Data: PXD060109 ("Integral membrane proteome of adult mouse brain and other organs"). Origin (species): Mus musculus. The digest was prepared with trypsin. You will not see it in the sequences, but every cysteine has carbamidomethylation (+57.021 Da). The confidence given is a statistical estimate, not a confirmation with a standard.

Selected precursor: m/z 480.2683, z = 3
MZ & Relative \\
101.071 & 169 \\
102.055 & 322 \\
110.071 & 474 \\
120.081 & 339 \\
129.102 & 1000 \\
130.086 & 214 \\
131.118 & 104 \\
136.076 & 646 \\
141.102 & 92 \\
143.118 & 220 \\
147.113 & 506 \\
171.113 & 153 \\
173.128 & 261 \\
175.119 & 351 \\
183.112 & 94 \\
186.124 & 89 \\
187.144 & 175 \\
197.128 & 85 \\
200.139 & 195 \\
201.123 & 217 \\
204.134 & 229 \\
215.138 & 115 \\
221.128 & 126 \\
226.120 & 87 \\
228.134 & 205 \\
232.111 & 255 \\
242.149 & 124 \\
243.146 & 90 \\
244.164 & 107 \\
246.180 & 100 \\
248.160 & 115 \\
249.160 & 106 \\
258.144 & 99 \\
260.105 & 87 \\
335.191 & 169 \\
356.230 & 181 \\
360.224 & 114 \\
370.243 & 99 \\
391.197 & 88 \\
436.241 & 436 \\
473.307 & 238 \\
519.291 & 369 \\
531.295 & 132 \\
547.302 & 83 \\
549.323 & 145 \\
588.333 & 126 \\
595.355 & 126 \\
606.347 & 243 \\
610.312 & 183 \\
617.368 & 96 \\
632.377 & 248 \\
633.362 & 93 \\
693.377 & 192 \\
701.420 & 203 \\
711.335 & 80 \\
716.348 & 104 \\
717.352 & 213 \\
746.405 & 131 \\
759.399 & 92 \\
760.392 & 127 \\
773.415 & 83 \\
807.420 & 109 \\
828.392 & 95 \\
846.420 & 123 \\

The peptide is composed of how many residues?
A total of 13 residues.

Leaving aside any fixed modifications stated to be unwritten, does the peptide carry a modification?
No reportable modification.

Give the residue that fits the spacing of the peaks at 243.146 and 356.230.
For a gap of 113.084, the match is leucine or isoleucine (L/I), with residue mass 113.084.

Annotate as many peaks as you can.
| m/z | ion |
|---|---|
| 147.113 | y1 +K |
| 248.160 | y2 +T |
| 335.191 | y3 +S |
| 436.241 | y4 +T |
| 549.323 | y5 +L |
| 606.347 | y6 +G |
| 693.377 | y7 +S |
| 807.420 | y8 +N |
| 243.146 | b2 +KN |
| 356.230 | b3 +I |
| 519.291 | b4 +Y |
| 632.377 | b5 +L |
| 129.102 | y1-H2O |
| 130.086 | y1-NH3 |
| 588.333 | y6-H2O |
| 226.120 | b2-NH3 |
| 258.144 | internal-SGL |
| 391.197 | internal-NIY |
| 136.076 | Y immonium |

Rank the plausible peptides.
KNIYLNSGLTSTK, 0.99

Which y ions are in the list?
y1, y2, y3, y4, y5, y6, y7 and y8.